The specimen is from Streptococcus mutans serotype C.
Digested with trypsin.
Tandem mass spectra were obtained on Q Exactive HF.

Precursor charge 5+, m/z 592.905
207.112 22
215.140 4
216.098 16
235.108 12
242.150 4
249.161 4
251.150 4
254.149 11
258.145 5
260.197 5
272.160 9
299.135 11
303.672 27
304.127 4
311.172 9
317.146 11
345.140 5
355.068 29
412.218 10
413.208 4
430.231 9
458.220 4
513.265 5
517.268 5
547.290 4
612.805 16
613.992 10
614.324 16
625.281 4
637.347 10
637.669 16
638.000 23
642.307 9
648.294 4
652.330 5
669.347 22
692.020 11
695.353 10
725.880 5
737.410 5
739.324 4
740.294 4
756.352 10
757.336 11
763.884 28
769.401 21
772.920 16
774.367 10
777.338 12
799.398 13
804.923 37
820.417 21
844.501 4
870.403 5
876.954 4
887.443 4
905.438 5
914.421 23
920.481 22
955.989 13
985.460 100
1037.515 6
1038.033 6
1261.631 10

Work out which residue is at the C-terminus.
It is lysine (K).

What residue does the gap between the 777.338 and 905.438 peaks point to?
The two peaks differ by 128.100; this matches lysine (K), residue mass 128.095.

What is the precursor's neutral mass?
Neutral mass: 2959.489 Da; formula: (m/z − 1.00728) × 5.

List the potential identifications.
1. TNTITENIYASIIHQVEKKENSGNEK	0.99

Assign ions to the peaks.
{"y(6)": 648.294, "y(7)": 777.338, "y(8)": 905.438, "y(9)^2": 517.268, "y(11)": 1261.631, "y(12)^2": 695.353, "y(13)^2": 763.884, "y(14)^2": 820.417, "y(14)^3": 547.290, "y(15)^2": 876.954, "y(16)^2": 920.481, "y(16)^3": 613.992, "y(17)^2": 955.989, "y(17)^3": 637.669, "y(18)^2": 1037.515, "y(18)^3": 692.020, "b(2)": 216.098, "b(3)": 317.146, "b(4)": 430.231, "b(7)": 774.367, "b(8)": 887.443, "y(2)-H2O": 258.145, "b(3)-H2O": 299.135, "b(4)-H2O": 412.218, "b(4)-NH3": 413.208, "b(5)-H2O": 513.265, "b(6)-H2O": 642.307, "b(7)-H2O": 756.352, "b(7)-NH3": 757.336, "int(ASI-H2O)": 254.149, "int(ASI)": 272.160, "int(TEN)": 345.140, "y(16)^3 M+1": 614.324, "y(17)^3 M+1": 638.000}